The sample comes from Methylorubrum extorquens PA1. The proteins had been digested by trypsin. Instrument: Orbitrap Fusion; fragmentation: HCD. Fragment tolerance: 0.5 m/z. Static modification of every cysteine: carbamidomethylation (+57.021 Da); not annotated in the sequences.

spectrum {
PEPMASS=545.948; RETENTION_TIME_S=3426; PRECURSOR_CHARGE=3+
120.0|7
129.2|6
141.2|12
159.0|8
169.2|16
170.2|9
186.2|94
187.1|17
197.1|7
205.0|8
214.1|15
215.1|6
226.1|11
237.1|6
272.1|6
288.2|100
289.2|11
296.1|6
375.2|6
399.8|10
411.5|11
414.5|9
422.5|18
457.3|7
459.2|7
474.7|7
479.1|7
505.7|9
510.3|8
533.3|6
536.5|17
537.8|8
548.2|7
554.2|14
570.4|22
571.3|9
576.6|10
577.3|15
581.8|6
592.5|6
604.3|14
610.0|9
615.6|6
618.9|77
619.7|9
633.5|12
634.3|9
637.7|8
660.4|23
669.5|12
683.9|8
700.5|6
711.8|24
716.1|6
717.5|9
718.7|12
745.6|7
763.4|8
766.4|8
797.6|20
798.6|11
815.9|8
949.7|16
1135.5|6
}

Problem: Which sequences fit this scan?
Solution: NVGEPGATLHWADLR
Certainty: 0.99

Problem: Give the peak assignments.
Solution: 288.2 (y(2)+) | 186.2 (a(2)+) | 618.9 (y(11)++) | 711.8 (y(13)++) | 660.4 (y(5)+) | 570.4 (y(10)++) | 214.1 (b(2)+) | 554.2 (b(6)+) | 610.0 (y(11)-H2O++) | 159.0 (immonium W) | 457.3 (y(4)-NH3+) | 197.1 (b(2)-NH3+) | 581.8 (b(11)++)